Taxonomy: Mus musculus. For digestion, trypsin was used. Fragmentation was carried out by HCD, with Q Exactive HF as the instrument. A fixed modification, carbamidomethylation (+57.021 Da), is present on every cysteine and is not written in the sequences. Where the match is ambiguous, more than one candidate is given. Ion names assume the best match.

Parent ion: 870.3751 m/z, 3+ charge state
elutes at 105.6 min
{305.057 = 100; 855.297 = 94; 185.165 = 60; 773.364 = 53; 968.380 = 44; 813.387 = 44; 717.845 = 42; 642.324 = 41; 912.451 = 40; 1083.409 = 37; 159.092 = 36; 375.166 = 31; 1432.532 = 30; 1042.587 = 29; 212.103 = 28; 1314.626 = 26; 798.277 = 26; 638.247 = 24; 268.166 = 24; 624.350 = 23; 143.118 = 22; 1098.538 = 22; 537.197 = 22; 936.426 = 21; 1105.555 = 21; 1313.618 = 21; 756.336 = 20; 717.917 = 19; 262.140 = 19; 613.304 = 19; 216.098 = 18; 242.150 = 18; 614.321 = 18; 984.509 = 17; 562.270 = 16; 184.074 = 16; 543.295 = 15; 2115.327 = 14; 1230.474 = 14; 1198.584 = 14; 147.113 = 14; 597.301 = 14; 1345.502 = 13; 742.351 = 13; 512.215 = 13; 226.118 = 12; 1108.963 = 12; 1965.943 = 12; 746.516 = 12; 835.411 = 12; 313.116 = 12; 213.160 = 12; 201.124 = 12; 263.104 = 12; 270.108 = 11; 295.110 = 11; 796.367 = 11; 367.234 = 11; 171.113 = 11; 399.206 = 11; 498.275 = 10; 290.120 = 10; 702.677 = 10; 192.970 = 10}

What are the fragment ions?
147.11 (y1 +K), 262.14 (y2 +D), 537.20 (y4 +CD), 638.25 (y5 +T), 798.28 (y6 +C), 855.30 (y7 +G), 968.38 (y8 +L), 1083.41 (y9 +D), 1230.47 (y10 +F), 1345.50 (y11 +D), 1432.53 (y12 +S), 212.10 (b2 +PN), 375.17 (b3 +Y), 642.32 (b6 +PGI), 773.36 (b7 +M), 936.43 (b8 +Y), 1108.96 (y19-18^2), 512.22 (b5-17), 756.34 (b7-17), 268.17 (int. PGI), 399.21 (int. PGIM), 562.27 (int. PGIMY)

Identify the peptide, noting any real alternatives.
{"PNYPGIMYLQSDFDLGCTCDDK": "high"}

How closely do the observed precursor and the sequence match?
Error +4.4 ppm vs. calculated m/z 870.3713.

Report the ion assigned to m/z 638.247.
At m/z 638.247: y5, corresponding to the last 5 residues (TCDDK), charge 1+.